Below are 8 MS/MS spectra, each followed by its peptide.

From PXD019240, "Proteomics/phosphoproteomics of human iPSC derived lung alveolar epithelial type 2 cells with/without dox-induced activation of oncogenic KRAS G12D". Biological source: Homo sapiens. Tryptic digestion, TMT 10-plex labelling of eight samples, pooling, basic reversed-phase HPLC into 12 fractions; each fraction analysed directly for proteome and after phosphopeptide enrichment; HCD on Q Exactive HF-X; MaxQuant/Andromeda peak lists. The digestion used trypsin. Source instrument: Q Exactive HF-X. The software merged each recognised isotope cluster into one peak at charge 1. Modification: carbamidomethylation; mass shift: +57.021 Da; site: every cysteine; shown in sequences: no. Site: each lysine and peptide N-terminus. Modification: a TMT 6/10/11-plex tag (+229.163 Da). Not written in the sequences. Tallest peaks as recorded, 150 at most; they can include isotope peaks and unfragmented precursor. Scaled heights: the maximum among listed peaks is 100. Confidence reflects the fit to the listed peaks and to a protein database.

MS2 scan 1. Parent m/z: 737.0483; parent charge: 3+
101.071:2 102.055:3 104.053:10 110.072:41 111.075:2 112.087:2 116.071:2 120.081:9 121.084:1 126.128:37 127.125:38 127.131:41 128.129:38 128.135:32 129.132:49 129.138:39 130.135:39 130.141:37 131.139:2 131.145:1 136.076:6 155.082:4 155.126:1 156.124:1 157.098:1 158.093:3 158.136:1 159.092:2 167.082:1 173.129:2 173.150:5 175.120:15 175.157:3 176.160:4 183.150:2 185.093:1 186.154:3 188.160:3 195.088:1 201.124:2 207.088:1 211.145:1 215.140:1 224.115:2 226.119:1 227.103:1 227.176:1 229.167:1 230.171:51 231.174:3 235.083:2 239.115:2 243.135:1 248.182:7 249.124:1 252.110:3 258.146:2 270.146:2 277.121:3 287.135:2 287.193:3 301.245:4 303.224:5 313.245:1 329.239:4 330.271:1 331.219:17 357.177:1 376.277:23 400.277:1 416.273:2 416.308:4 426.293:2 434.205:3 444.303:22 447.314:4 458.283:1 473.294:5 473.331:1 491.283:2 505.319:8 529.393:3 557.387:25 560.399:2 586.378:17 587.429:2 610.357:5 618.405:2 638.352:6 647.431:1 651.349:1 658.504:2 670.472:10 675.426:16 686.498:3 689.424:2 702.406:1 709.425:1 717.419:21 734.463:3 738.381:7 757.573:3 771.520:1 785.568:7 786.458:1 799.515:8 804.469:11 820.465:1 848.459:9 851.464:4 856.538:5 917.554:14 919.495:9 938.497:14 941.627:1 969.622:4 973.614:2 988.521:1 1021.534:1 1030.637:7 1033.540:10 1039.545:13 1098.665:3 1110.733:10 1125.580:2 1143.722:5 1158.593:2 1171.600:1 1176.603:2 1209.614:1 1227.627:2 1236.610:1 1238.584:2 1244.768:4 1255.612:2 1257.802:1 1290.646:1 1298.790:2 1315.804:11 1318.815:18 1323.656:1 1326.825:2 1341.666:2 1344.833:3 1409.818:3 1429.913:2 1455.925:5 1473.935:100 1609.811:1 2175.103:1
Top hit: VSGLMMANHTSISSLFER (0.99)
Peak identities:
102.055 imm(E)
104.053 imm(M)
110.072 imm(H)
111.075 imm(H) M+1
112.087 imm(R-17)
120.081 imm(F)
121.084 imm(F) M+1
126.128 tag reporter
127.125 tag reporter
127.131 tag reporter
128.129 tag reporter
128.135 tag reporter
129.132 tag reporter
129.138 tag reporter
130.135 tag reporter
130.141 tag reporter
131.139 tag reporter
131.145 tag reporter
158.093 y1-17
175.120 y1
226.119 y3^2+
230.171 cleaved tag
231.174 cleaved tag M+1
258.146 internal SGL
287.135 y2-17
301.245 a1
329.239 b1
416.273 b2
434.205 y3-17
473.294 b3
586.378 b4
651.349 y5
689.424 a5
717.419 b5
820.465 a6
848.459 b6
851.464 y7
919.495 b7
938.497 y8
1021.534 y9-18
1033.540 b8
1039.545 y9
1158.593 y10-18
1176.603 y10
1290.646 y11
1341.666 b11-17

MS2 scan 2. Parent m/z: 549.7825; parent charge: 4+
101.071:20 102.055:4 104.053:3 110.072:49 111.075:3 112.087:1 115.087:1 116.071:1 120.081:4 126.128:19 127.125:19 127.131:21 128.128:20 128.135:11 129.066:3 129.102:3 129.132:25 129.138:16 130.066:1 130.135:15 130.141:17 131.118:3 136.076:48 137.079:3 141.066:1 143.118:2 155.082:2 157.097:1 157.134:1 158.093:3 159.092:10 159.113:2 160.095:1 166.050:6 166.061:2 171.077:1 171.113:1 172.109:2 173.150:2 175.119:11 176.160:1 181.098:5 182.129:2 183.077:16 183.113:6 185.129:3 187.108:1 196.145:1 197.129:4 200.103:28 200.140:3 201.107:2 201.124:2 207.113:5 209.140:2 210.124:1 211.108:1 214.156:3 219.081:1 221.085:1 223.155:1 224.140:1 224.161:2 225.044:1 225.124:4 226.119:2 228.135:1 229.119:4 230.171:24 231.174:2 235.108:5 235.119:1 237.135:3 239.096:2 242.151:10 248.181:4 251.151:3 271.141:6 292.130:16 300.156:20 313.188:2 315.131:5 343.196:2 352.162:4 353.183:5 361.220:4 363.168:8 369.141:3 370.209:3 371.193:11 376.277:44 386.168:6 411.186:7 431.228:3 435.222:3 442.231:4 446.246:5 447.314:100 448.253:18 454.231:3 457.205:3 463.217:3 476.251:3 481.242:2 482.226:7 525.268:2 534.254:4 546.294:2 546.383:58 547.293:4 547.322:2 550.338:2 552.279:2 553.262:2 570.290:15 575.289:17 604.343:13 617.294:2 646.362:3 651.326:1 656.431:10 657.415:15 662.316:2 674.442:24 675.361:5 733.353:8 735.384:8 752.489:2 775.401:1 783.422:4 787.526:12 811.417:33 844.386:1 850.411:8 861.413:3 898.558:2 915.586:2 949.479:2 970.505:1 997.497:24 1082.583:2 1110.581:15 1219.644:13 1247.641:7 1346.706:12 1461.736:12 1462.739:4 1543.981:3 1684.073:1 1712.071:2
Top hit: SEEVHWLHVDMGVSSVR (0.99)
Peak identities:
102.055 imm(E)
104.053 imm(M)
110.072 imm(H)
111.075 imm(H) M+1
112.087 imm(R-17)
126.128 tag reporter
127.125 tag reporter
127.131 tag reporter
128.128 tag reporter
128.135 tag reporter
129.132 tag reporter
129.138 tag reporter
130.135 tag reporter
130.141 tag reporter
158.093 y1-17
159.092 imm(W)
160.095 imm(W) M+1
172.109 y3-18^2+
175.119 y1
230.171 cleaved tag
231.174 cleaved tag M+1
352.162 internal HVD
361.220 y3
431.228 y4-17
446.246 b2
448.253 y4
547.293 a3
547.322 y5
575.289 b3
604.343 y6
735.384 y7
783.422 a5
811.417 b5
850.411 y8
949.479 y9
997.497 b6
1082.583 a7
1110.581 b7
1219.644 a8
1247.641 b8
1346.706 b9
1461.736 b10
1462.739 b10 M+1

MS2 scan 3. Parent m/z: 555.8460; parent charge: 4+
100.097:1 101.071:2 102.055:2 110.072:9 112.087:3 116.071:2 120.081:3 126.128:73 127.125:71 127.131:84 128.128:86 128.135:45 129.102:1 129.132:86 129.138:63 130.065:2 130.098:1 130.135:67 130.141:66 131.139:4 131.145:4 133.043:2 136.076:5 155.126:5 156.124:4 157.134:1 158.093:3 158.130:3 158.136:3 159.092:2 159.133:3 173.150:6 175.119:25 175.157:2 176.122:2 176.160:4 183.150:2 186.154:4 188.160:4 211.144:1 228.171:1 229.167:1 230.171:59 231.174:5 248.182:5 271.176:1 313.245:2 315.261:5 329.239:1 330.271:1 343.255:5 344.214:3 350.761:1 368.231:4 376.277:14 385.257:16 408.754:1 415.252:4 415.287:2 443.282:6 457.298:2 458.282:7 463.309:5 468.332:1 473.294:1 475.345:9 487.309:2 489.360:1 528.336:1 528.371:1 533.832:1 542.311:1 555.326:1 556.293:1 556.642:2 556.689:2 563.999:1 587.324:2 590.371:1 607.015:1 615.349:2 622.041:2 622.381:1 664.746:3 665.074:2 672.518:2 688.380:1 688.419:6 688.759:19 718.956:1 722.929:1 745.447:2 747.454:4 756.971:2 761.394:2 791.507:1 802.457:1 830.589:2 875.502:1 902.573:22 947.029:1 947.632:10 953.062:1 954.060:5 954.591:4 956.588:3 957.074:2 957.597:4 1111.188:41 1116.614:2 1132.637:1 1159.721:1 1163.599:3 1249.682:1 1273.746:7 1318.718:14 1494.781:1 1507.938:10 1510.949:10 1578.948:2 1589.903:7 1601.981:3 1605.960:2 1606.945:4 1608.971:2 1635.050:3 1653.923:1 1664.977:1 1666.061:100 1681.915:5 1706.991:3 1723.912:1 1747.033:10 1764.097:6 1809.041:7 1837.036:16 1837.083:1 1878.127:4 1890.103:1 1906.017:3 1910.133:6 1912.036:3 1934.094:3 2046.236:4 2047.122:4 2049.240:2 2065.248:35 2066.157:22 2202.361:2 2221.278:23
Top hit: LDETIKDKDVK (0.90)
Peak identities:
102.055 imm(E)
126.128 tag reporter
127.125 tag reporter
127.131 tag reporter
128.128 tag reporter
128.135 tag reporter
129.132 tag reporter
129.138 tag reporter
130.135 tag reporter
130.141 tag reporter
131.139 tag reporter
131.145 tag reporter
230.171 cleaved tag
231.174 cleaved tag M+1
315.261 a1
343.255 b1
376.277 y1
458.282 b2
475.345 y2
587.324 b3
590.371 y3
688.380 b4
947.632 y4
1273.746 b7
1878.127 y10

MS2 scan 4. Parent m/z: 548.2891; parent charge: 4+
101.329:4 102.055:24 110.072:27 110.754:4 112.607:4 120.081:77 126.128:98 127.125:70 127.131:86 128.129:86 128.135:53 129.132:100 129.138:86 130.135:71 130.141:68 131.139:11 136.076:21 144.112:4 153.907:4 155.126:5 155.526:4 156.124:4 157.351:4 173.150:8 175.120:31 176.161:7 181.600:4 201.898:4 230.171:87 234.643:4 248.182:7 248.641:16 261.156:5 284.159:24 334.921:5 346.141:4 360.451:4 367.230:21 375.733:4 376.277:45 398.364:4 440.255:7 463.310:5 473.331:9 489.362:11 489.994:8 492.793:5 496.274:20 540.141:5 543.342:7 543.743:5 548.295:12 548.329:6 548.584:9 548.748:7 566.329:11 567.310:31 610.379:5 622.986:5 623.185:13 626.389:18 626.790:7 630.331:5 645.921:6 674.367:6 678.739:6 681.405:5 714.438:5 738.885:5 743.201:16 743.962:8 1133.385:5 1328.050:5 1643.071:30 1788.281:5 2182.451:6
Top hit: HEAFETDFTVHKDR (0.99)
Peak identities:
102.055 imm(E)
110.072 imm(H)
120.081 imm(F)
126.128 tag reporter
127.125 tag reporter
127.131 tag reporter
128.129 tag reporter
128.135 tag reporter
129.132 tag reporter
129.138 tag reporter
130.135 tag reporter
130.141 tag reporter
131.139 tag reporter
175.120 y1
230.171 cleaved tag
248.641 b2^2+
284.159 b3^2+
367.230 b1
492.793 y6^2+
496.274 b2
548.295 p^4+
566.329 y7^2+
567.310 b3
674.367 y9^2+
738.885 y10^2+

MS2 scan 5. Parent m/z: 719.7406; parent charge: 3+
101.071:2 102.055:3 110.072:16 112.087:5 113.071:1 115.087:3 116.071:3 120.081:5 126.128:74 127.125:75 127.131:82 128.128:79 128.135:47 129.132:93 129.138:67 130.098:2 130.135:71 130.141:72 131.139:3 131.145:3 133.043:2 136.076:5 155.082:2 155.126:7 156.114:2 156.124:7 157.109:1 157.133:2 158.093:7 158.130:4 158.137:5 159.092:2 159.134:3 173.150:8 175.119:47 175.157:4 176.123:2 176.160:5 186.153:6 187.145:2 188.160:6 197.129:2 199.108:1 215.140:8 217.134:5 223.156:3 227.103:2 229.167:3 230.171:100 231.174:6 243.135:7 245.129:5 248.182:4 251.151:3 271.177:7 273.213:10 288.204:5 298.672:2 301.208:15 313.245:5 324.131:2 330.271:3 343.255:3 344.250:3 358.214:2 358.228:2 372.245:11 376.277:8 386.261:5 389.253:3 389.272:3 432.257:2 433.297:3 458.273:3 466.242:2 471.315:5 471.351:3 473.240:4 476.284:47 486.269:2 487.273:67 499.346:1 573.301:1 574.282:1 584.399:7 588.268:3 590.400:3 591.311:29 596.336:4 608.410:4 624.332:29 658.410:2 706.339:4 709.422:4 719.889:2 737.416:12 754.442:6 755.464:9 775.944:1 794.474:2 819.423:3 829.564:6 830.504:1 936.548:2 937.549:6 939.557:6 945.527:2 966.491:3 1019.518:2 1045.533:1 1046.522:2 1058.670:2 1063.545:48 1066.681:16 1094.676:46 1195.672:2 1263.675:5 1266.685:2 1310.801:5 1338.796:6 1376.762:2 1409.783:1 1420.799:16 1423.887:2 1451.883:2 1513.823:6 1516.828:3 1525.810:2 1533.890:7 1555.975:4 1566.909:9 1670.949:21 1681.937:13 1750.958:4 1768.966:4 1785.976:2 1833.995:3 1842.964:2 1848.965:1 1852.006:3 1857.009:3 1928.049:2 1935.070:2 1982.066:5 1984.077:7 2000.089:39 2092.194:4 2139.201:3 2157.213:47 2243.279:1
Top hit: AADHLKPFLDDSTLR (0.99)
Peak identities:
110.072 imm(H)
112.087 imm(R-17)
120.081 imm(F)
126.128 tag reporter
127.125 tag reporter
127.131 tag reporter
128.128 tag reporter
128.135 tag reporter
129.132 tag reporter
129.138 tag reporter
130.135 tag reporter
130.141 tag reporter
131.139 tag reporter
131.145 tag reporter
157.109 y1-18
158.093 y1-17
175.119 y1
176.123 y1 M+1
187.145 internal TL-28
197.129 internal TL-18
215.140 internal TL
217.134 internal PF-28
223.156 internal HL-28
230.171 cleaved tag
231.174 cleaved tag M+1
245.129 internal PF
251.151 internal HL
271.177 y2-17
273.213 a1
288.204 y2
301.208 b1
324.131 internal ADH
344.250 a2
358.214 internal PFL
372.245 b2
389.253 y3
458.273 y4-18
471.351 internal LK
473.240 internal PFLD
476.284 y4
487.273 b3
573.301 y5-18
574.282 y5-17
588.268 internal PFLDD
591.311 y5
596.336 a4
608.410 internal HLK
624.332 b4
706.339 y6
709.422 a5
737.416 b5
819.423 y7
966.491 y8
1045.533 y9-18
1046.522 y9-17
1063.545 y9
1066.681 a6
1094.676 b6
1310.801 a8
1338.796 b8
1420.799 y10
1423.887 a9
1451.883 b9
1533.890 y11
1566.909 b10
1670.949 y12
1681.937 b11
1750.958 b12-18
1768.966 b12
1785.976 y13
1852.006 b13-18
1857.009 y14
2157.213 p

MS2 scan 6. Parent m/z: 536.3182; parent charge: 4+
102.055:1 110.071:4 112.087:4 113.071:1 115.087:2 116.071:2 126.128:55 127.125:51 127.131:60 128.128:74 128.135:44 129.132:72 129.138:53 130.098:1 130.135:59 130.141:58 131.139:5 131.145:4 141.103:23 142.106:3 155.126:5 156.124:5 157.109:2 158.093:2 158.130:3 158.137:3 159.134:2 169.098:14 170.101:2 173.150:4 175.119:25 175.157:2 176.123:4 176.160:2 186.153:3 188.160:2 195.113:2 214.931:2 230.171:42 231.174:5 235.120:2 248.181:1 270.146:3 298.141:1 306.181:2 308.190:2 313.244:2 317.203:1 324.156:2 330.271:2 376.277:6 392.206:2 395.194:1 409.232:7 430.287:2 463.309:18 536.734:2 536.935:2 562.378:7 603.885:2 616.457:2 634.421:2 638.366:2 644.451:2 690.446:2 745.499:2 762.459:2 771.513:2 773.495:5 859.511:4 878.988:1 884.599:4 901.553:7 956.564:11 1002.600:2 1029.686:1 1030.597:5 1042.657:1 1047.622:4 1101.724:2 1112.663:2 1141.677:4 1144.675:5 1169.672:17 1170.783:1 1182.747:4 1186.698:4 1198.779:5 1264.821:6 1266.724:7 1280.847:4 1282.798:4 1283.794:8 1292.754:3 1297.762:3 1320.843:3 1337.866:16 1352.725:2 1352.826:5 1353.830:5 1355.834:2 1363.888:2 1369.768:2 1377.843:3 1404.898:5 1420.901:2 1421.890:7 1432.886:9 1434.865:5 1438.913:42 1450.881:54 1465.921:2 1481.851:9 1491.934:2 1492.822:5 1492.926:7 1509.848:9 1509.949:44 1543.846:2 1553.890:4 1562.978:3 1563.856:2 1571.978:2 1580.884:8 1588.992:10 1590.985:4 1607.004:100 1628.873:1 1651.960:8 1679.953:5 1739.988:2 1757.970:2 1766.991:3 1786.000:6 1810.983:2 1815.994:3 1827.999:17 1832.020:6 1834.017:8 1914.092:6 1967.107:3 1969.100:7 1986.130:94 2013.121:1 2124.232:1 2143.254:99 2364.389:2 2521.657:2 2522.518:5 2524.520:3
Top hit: GKEQERPPEAVSK (0.90)
Peak identities:
102.055 imm(E)
112.087 imm(R-17)
126.128 tag reporter
127.125 tag reporter
127.131 tag reporter
128.128 tag reporter
128.135 tag reporter
129.132 tag reporter
129.138 tag reporter
130.135 tag reporter
130.141 tag reporter
131.139 tag reporter
131.145 tag reporter
230.171 cleaved tag
231.174 cleaved tag M+1
376.277 y1
463.309 y2
562.378 y3
616.457 a2
644.451 b2
745.499 a3
762.459 y5
773.495 b3
859.511 y6
901.553 b4
956.564 y7
1002.600 a5
1030.597 b5
1112.663 y8
1169.672 b6-17
1186.698 b6
1266.724 b7-17
1369.768 y10
1481.851 a9
1492.822 b9-17
1509.848 b9
1563.856 b10-17
1580.884 b10
1651.960 a11
1679.953 b11
1766.991 b12

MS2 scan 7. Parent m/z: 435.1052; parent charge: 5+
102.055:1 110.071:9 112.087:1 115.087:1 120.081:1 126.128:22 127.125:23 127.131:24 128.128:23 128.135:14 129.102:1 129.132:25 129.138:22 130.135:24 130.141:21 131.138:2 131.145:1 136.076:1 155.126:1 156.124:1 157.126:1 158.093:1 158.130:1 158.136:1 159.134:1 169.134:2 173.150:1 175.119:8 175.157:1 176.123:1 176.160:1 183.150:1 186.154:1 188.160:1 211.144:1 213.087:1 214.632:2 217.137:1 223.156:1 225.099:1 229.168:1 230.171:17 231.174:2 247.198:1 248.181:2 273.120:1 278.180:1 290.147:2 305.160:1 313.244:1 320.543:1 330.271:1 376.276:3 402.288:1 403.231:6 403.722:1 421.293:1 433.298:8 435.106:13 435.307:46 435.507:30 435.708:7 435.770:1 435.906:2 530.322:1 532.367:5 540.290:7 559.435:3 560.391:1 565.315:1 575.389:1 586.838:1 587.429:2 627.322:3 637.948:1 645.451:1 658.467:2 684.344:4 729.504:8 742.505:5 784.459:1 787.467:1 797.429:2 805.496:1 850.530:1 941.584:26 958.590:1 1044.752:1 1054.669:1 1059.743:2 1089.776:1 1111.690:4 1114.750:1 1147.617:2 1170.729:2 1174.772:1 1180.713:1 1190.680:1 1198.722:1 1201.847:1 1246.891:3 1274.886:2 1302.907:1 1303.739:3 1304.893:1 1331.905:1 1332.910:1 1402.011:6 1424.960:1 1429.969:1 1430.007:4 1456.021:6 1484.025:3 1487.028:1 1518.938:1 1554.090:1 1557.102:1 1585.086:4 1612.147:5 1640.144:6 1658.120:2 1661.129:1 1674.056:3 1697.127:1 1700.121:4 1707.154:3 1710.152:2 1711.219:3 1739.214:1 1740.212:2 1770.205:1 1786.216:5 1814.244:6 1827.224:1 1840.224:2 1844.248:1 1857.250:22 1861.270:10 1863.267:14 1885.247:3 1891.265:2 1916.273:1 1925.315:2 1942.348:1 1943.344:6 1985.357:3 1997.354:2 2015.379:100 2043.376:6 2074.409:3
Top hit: KQKKPLVGK (0.90)
Peak identities:
126.128 tag reporter
127.125 tag reporter
127.131 tag reporter
128.128 tag reporter
128.135 tag reporter
129.132 tag reporter
129.138 tag reporter
130.135 tag reporter
130.141 tag reporter
131.138 tag reporter
131.145 tag reporter
230.171 cleaved tag
231.174 cleaved tag M+1
376.276 y1
433.298 y2
435.106 p^5+
532.367 y3
559.435 a1
587.429 b1
645.451 y4
742.505 y5
1044.752 a3
1402.011 a4
1430.007 b4
1585.086 y8
1612.147 a6
1640.144 b6
1711.219 a7
1739.214 b7

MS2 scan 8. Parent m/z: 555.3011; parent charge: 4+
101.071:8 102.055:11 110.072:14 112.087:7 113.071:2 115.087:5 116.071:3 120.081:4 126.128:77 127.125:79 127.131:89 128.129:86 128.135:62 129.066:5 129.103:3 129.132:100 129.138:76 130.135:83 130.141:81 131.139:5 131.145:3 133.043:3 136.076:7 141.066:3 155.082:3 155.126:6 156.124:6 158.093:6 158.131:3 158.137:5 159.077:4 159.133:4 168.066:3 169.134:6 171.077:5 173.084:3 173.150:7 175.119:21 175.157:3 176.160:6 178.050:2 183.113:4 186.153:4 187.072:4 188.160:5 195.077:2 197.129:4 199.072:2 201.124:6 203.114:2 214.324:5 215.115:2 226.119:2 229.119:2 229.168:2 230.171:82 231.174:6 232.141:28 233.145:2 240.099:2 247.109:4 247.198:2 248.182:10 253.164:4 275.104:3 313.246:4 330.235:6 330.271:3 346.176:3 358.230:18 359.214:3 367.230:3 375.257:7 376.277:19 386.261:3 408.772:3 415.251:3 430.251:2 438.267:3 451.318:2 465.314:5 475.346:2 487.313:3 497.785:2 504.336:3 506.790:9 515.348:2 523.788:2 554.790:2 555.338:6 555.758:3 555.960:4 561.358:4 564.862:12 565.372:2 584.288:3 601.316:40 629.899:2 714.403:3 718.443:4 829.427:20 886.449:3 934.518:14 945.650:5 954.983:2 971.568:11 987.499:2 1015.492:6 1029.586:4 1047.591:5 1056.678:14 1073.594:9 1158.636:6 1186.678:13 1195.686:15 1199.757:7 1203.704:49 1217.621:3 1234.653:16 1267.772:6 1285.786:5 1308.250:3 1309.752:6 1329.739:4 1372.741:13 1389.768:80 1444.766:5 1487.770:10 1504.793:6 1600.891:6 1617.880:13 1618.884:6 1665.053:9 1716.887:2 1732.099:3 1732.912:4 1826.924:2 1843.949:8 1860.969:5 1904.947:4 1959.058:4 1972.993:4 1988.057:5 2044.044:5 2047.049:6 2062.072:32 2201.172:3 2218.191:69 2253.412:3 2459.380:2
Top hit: QQDLDGELRSEKEGR (0.99)
Peak identities:
101.071 imm(Q)
102.055 imm(E)
112.087 imm(R-17)
126.128 tag reporter
127.125 tag reporter
127.131 tag reporter
128.129 tag reporter
128.135 tag reporter
129.132 tag reporter
129.138 tag reporter
130.135 tag reporter
130.141 tag reporter
131.139 tag reporter
131.145 tag reporter
158.093 y1-17
175.119 y1
215.115 y2-17
230.171 cleaved tag
231.174 cleaved tag M+1
232.141 y2
233.145 y2 M+1
330.235 a1
358.230 b1
584.288 b3-17
601.316 b3
714.403 b4
718.443 y4
829.427 b5
886.449 b6
934.518 y6
987.499 a7
1015.492 b7
1073.594 y7-17
1186.678 y8-17
1203.704 y8
1372.741 y10-17
1389.768 y10
1487.770 y11-17
1504.793 y11
1617.880 y12
1618.884 y12 M+1
1732.912 y13
1843.949 y14-17
1860.969 y14
2218.191 p